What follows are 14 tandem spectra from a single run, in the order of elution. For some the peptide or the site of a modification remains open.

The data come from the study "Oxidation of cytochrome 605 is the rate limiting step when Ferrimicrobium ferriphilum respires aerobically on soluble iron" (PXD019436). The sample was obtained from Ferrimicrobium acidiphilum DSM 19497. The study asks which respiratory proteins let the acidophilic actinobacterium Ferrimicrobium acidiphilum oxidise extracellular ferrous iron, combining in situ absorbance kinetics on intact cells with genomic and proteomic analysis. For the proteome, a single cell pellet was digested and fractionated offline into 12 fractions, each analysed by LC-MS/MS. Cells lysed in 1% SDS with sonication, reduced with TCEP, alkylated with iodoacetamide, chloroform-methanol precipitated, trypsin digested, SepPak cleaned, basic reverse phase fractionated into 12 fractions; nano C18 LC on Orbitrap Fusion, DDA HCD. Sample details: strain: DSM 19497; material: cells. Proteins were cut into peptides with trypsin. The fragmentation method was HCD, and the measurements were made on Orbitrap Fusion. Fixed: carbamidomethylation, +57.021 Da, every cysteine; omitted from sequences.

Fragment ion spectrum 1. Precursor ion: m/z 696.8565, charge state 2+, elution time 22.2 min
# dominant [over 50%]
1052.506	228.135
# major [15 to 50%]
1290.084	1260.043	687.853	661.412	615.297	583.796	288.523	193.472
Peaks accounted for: -
Top candidate: unidentified
Observed mass: 1391.698 Da

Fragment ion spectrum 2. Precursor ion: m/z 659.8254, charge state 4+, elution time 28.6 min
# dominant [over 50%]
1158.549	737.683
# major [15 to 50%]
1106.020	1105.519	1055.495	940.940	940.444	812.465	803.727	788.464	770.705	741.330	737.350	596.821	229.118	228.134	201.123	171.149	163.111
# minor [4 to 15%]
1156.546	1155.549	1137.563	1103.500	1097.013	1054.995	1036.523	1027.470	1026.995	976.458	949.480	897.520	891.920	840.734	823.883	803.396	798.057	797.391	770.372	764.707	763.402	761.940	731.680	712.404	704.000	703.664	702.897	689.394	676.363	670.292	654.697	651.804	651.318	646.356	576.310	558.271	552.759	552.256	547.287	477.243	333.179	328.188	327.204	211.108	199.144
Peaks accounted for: y3+ +ADK at 333.179 | y6+ +MIV at 676.363 | y7+ +S at 763.402 | y8+ +W at 949.480 | y9+ +S at 1036.523 | y10+ +T at 1137.563 | y15++ at 823.883 | y17++ +PH at 940.940 | y18++ +A at 976.458 | y18+++ at 651.318 | y19++ +T at 1026.995 | y20++ +G at 1055.495 | y20+++ at 704.000 | y21++ +T at 1106.020 | y21+++ at 737.683 | y22++ +V at 1155.549 | y22+++ at 770.705 | y23+++ +V at 803.727 | b2+ +VQ at 228.134 | b3+ +V at 327.204 | y21-H2O++ at 1097.013 | b2-NH3+ at 211.108
Top candidate: VQVVTGTAPHGQ[+0.9840]GHETSWSMIVADK (probable)
Elemental formula: C114H178N32O38S
Mass error: +0.9 ppm
Intensity explained: 36%
Observed mass: 2635.272 Da

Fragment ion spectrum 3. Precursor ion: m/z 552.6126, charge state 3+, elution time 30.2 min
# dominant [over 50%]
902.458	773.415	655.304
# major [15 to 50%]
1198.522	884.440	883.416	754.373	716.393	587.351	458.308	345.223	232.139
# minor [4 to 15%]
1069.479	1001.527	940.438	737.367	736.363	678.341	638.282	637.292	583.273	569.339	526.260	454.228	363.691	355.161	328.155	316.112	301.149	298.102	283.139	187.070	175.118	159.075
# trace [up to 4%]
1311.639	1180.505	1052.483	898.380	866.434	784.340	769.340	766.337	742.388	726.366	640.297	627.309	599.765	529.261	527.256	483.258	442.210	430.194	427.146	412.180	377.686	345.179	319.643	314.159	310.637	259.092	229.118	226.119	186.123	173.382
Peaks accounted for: y1+ +R at 175.118 | y2+ +G at 232.139 | y3+ +L at 345.223 | y4+ +L at 458.308 | y5+ +E at 587.351 | y6+ +E at 716.393 | y7+ +G at 773.415 | y8+ +E at 902.458 | y9+ +V at 1001.527 | y12++ +PQQ[+0.9840] at 678.341 | y13++ +K at 742.388 | b3+ +DGK at 301.149 | b5+ +PQ at 526.260 | b6+ +Q[+0.9840] at 655.304 | b6++ at 328.155 | b7+ +V at 754.373 | b7++ at 377.686 | b8+ +E at 883.416 | b8++ at 442.210 | b9+ +G at 940.438 | b10+ +E at 1069.479 | b11+ +E at 1198.522 | b11++ at 599.765 | y5-H2O+ at 569.339 | y8-H2O+ at 884.440 | b3-H2O+ at 283.139 | b6-H2O+ at 637.292 | b6-NH3+ at 638.282 | b6-NH3++ at 319.643 | b7-H2O+ at 736.363 | b11-H2O+ at 1180.505 | a6+ at 627.309 | int. EG-CO at 159.075 | int. GK at 186.123 | int. EG at 187.070 | int. PQ at 226.119 | int. Q[+0.9840]V at 229.118 | int. EE at 259.092 | int. EGE-H2O at 298.102 | int. EGE at 316.112 | int. PQQ[+0.9840] at 355.161 | int. PQQ[+0.9840]V at 454.228 | int. KPQQ[+0.9840] at 483.258 | int. PQQ[+0.9840]VE at 583.273 | int. PQQ[+0.9840]VEG at 640.297
Top candidate: DGKPQQ[+0.9840]VEGEELLGR (probable)
Elemental formula: C69H114N20O27
Mass error: -0.2 ppm
Intensity explained: 92%
Observed mass: 1654.816 Da

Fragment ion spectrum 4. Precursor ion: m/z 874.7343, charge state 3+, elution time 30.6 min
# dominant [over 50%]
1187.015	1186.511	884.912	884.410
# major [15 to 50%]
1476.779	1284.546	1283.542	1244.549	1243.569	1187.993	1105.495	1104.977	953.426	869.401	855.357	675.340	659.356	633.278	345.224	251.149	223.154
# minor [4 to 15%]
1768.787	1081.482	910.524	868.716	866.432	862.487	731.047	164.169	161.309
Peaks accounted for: y3+ +LGR at 345.224 | y7+ at 675.340 | y9+ +YD at 953.426 | y10+ +Q at 1081.482 | y11+ +W[+15.9949] at 1283.542 | y16++ at 884.410 | y19++ +YYD at 1104.977 | y20++ +Y at 1186.511 | b2+ +HL at 251.149 | b6+ at 855.357 | y11-H2O++ at 633.278 | b20-H2O++ at 1187.015 | a2+ at 223.154 | precursor-H2O+++ at 868.716 | y16++ isotope at 884.912 | y11+ isotope at 1284.546
Top candidate: HLYYYDPTTGKW[+15.9949]QYDGTGDLGR (uncertain)
Observed mass: 2621.181 Da

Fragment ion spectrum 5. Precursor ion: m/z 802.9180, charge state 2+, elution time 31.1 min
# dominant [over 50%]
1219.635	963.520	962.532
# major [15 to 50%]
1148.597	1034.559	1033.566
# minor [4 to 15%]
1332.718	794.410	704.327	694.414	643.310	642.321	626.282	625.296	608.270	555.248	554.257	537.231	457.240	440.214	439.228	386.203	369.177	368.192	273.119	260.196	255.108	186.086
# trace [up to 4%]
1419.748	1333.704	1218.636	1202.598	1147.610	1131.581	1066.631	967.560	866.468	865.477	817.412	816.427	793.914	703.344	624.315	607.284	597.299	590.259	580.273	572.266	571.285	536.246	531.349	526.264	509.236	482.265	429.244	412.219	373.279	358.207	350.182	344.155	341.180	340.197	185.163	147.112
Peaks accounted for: y1+ +K at 147.112 | y2+ +I at 260.196 | y3+ +I at 373.279 | y5+ +SA at 531.349 | y6+ +Y at 694.414 | y8+ +GN[+0.9840] at 866.468 | y9+ +P at 963.520 | y9++ at 482.265 | y10+ +A at 1034.559 | y11+ +N at 1148.597 | y12+ +A at 1219.635 | y13+ +L at 1332.718 | y14+ +S at 1419.748 | b2+ +AN at 186.086 | b3+ +S at 273.119 | b4+ +L at 386.203 | b5+ +A at 457.240 | b6+ +N at 571.285 | b7+ +A at 642.321 | y11-NH3+ at 1131.581 | y12-NH3+ at 1202.598 | b3-H2O+ at 255.108 | b4-H2O+ at 368.192 | b4-NH3+ at 369.177 | b5-H2O+ at 439.228 | b5-NH3+ at 440.214 | b6-NH3+ at 554.257 | b7-H2O+ at 624.315 | b7-NH3+ at 625.296 | a4+ at 358.207 | a5+ at 429.244 | precursor-H2O++ at 793.914 | precursor-NH3++ at 794.410
Top candidate: ANSLANAPGN[+0.9840]YSAIIK (favoured); or ANSLAN[+0.9840]APGNYSAIIK (outside chance)
Same sequence; the site is what is uncertain.
Observed mass: 1603.821 Da

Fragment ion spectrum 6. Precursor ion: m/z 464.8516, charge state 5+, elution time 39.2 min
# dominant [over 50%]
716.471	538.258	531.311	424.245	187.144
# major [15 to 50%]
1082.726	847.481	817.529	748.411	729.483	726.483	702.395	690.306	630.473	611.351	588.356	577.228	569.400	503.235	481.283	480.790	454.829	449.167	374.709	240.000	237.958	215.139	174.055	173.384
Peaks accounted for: y5+ at 611.351 | y6+ +H at 748.411 | y6++ at 374.709 | y7+ +V at 847.481 | y7++ at 424.245 | y8++ +L at 480.790 | y9++ +T at 531.311 | b3+ +TW[+31.9898]E at 449.167 | b4+ +Q at 577.228 | b5+ +L at 690.306 | b8++ +KQE at 538.258 | int. LT-CO at 187.144 | int. LT at 215.139 | int. HDHL at 503.235
Top candidate: TW[+31.9898]EQLKQEALTLVHDHLVK (probable)
Elemental formula: C104H166N28O32
Mass error: -0.3 ppm
Intensity explained: 63%
Observed mass: 2319.222 Da

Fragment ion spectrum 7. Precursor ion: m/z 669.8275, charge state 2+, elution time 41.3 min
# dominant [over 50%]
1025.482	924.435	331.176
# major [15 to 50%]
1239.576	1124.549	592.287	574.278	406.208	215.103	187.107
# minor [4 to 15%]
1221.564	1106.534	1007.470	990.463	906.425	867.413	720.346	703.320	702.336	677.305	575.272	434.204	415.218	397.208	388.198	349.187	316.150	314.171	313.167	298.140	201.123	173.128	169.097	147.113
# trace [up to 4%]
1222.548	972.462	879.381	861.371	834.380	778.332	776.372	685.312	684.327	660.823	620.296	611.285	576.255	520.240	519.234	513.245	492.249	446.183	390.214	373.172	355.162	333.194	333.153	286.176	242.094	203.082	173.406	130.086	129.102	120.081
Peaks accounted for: y1+ +K at 147.113 | y2+ +W[+15.9949] at 349.187 | y3+ +G at 406.208 | y4+ +W at 592.287 | y5+ +Q at 720.346 | y6+ +F at 867.413 | y7+ +G at 924.435 | y8+ +T at 1025.482 | y8++ at 513.245 | y9+ +V at 1124.549 | y10+ +D at 1239.576 | y10++ at 620.296 | b2+ +VD at 215.103 | b3+ +V at 314.171 | b4+ +T at 415.218 | b9+ at 990.463 | y1-H2O+ at 129.102 | y1-NH3+ at 130.086 | y2-H2O+ at 331.176 | y3-H2O+ at 388.198 | y4-H2O+ at 574.278 | y5-NH3+ at 703.320 | y8-H2O+ at 1007.470 | y9-H2O+ at 1106.534 | y10-H2O+ at 1221.564 | y10-NH3+ at 1222.548 | y10-H2O++ at 611.285 | b4-H2O+ at 397.208 | b9-H2O+ at 972.462 | a2+ at 187.107 | a3+ at 286.176 | precursor-H2O++ at 660.823 | int. VT-CO at 173.128 | int. VT at 201.123 | int. DVT-H2O at 298.140 | int. DVT at 316.150 | int. GFQ at 333.153 | int. DVTG at 373.172 | int. TGFQ at 434.204 | int. WGW[+15.9949] at 446.183 | int. GFQW at 519.234 | imm(F) at 120.081
Top candidate: VDVTGFQWGW[+15.9949]K (favoured)
Observed mass: 1337.640 Da

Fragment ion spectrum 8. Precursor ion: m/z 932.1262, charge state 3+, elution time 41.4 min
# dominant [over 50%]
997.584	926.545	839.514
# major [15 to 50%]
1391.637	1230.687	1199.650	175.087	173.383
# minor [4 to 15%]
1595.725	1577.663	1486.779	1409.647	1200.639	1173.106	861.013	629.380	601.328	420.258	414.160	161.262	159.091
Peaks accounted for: y6+ at 629.380 | y8+ +PI at 839.514 | y8++ at 420.258 | y9+ +S at 926.545 | y10+ +A at 997.584 | y11+ +W[+15.9949] at 1199.650 | y13+ +TW at 1486.779 | y23++ at 1173.106 | b16+ at 1409.647 | b17+ +W at 1595.725 | b16-H2O+ at 1391.637 | imm(W) at 159.091
Top candidate: SSSTSPSGSATSGTITWW[+15.9949]ASPIAQVGVR (uncertain)
Observed mass: 2793.357 Da

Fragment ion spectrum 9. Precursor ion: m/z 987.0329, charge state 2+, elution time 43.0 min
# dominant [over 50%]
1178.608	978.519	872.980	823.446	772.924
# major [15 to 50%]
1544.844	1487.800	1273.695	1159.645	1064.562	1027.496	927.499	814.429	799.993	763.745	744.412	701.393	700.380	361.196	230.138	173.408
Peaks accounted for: y2+ +WR at 361.196 | y5+ +PLQ[+0.9840] at 700.380 | y6+ +N at 814.429 | y7+ +L at 927.499 | y8+ +H at 1064.562 | y9+ +N at 1178.608 | y12+ +PLV at 1487.800 | y12++ at 744.412 | y13+ +G at 1544.844 | y13++ at 772.924 | y14++ +T at 823.446 | y15++ +V at 872.980 | b11+ at 1159.645 | b12+ +N at 1273.695 | precursor-NH3++ at 978.519
Top candidate: LDVTGPLVNHLNPLQ[+0.9840]WR (probable)
Elemental formula: C90H141N25O25
Mass error: -0.9 ppm
Intensity explained: 81%
Observed mass: 1972.051 Da

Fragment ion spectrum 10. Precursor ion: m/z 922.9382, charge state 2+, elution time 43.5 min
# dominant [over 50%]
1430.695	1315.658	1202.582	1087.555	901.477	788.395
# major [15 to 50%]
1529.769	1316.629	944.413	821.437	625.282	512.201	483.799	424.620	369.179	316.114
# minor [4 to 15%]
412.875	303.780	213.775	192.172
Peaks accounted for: y6+ at 788.395 | y7+ +L at 901.477 | y8+ +W at 1087.555 | y9+ +D at 1202.582 | y10+ +L at 1315.658 | y11+ +D at 1430.695 | y12+ +V at 1529.769 | b3+ +EGE at 316.114 | b8+ at 944.413 | b5-H2O+ at 512.201 | b6-H2O+ at 625.282
Top candidate: EGEVDLDWLQQ[+0.9840]LQ[+0.9840]NR (outside chance); or EGEVDLDWLQ[+0.9840]QLQ[+0.9840]NR (outside chance); or EGEVDLDWLQ[+0.9840]Q[+0.9840]LQNR (outside chance); or EGEVDLDWLQ[+0.9840]QLQN[+0.9840]R (outside chance)
Same sequence; the site is what is uncertain.
Observed mass: 1843.862 Da

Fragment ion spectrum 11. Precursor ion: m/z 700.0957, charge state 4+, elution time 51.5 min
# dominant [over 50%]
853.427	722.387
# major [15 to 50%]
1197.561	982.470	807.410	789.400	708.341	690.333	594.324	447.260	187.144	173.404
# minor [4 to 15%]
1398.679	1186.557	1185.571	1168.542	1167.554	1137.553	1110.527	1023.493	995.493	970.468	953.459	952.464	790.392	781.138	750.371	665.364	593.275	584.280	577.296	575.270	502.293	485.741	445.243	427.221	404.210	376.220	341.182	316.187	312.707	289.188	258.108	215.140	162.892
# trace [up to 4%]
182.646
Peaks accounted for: y3+ +AAK at 289.188 | y4+ +S at 376.220 | y5+ +A at 447.260 | y6+ +F at 594.324 | y7+ +A at 665.364 | y8+ +G at 722.387 | y9+ +M at 853.427 | y9++ at 427.221 | y10+ +E at 982.470 | y11+ +Q at 1110.527 | y12+ +S at 1197.561 | y20++ at 995.493 | y23++ +NMV at 1167.554 | b2+ +TL at 215.140 | b3+ +T at 316.187 | b5+ +FN at 577.296 | b6+ +M at 708.341 | b7+ +V at 807.410 | b8+ +Y at 970.468 | b11+ +ASG at 1185.571 | b4-H2O+ at 445.243 | b6-H2O+ at 690.333 | b7-H2O+ at 789.400 | b7-NH3+ at 790.392 | b8-H2O+ at 952.464 | b8-NH3+ at 953.459 | b9-H2O+ at 1023.493 | b11-NH3+ at 1168.542 | a2+ at 187.144 | precursor++ at 1398.679 | int. QE at 258.108
Top candidate: TLTFNMVYASGLTSLSQEMGAFASAAK with an M+1 precursor (secure)
Elemental formula: C123H194N30O40S2
Intensity explained: 80%
Observed mass: 2796.354 Da (M+1 peak)

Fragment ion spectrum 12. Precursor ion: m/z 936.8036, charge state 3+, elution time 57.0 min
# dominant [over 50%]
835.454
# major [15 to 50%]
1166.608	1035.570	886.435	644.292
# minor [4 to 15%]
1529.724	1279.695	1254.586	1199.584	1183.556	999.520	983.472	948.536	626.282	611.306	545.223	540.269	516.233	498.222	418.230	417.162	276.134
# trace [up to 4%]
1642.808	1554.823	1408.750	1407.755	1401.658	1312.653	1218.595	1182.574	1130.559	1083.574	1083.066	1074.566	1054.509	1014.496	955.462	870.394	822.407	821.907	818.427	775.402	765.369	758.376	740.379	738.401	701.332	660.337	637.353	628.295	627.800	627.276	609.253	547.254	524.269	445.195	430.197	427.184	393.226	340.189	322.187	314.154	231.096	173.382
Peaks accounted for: y2+ +FR at 322.187 | y3+ +A at 393.226 | y4+ +M at 524.269 | y5+ +L at 637.353 | y6+ +T at 738.401 | y7+ +P at 835.454 | y7++ at 418.230 | y8+ +I at 948.536 | y9+ +S at 1035.570 | y10+ +M at 1166.608 | y11+ +I at 1279.695 | y12+ +Q at 1407.755 | y13+ +F at 1554.823 | y19++ at 1083.066 | b4+ at 445.195 | b5+ +A at 516.233 | b6+ +Q at 644.292 | b8+ +PE at 870.394 | b9+ +L at 983.472 | b10+ +A at 1054.509 | b11+ +Q[+0.9840] at 1183.556 | b12+ +A at 1254.586 | b13+ +F at 1401.658 | b14+ +Q at 1529.724 | b15+ +I at 1642.808 | y7-NH3+ at 818.427 | b4-H2O+ at 427.184 | b5-H2O+ at 498.222 | b6-H2O+ at 626.282 | int. TE at 231.096 | int. FQ at 276.134 | int. PEL at 340.189 | int. DTEA at 417.162 | int. TEAQ at 430.197 | int. PELAQ[+0.9840] at 540.269 | int. PELAQ[+0.9840]A at 611.306 | y19++ isotope at 1083.574 | y12+ isotope at 1408.750
Top candidate: VDTEAQPELAQ[+0.9840]AFQIMSIPTLMAFR (secure)
Elemental formula: C125H198N30O39S2
Mass error: +0.6 ppm
Intensity explained: 79%
Observed mass: 2807.389 Da

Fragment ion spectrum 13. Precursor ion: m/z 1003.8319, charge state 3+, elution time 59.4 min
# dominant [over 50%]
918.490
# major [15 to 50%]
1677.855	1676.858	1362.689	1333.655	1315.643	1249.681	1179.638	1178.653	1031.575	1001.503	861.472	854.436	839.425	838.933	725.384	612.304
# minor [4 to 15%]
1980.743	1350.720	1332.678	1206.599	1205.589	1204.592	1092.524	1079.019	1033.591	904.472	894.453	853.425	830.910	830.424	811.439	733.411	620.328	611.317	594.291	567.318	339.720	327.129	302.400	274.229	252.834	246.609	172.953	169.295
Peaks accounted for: y6+ at 620.328 | y7+ +L at 733.411 | y8+ +Q at 861.472 | y9+ +G at 918.490 | y10+ +L at 1031.575 | y11+ +F at 1178.653 | y12+ +A at 1249.681 | y13+ +T at 1350.720 | y16+ +PND at 1676.858 | y16++ at 838.933 | b7+ at 612.304 | b8+ +L at 725.384 | b9+ +E at 854.436 | b10+ +F at 1001.503 | b12+ +GF at 1205.589 | b13+ +Q at 1333.655 | y16-NH3++ at 830.424 | y17-NH3++ at 894.453 | b7-H2O+ at 594.291 | b13-H2O+ at 1315.643 | int. PND at 327.129 | int. PGAVLE at 567.318 | b12+ isotope at 1206.599 | y16+ isotope at 1677.855
Top candidate: ATN[+0.9840]PGAVLEFGFQPNDTAFLGQLQ[+0.9840]SSGIK (probable)
Elemental formula: C135H205N33O45
Mass error: -1.0 ppm
Intensity explained: 69%
Observed mass: 3008.474 Da

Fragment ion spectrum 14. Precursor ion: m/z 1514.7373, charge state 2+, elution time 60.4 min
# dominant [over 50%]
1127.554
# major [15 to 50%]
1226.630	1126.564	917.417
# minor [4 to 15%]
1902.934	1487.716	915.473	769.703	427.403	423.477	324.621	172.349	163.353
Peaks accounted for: y7+ at 917.417 | y9+ +PL at 1127.554 | y10+ +V at 1226.630 | b8+ at 915.473 | b13+ at 1487.716
Top candidate: SAVNPLWFTDNELTDVVPLPQ[+0.9840]QSWDR (outside chance); or SAVNPLWFTDNELTDVVPLPQQ[+0.9840]SWDR (outside chance)
Same sequence; the site is what is uncertain.
Observed mass: 3027.460 Da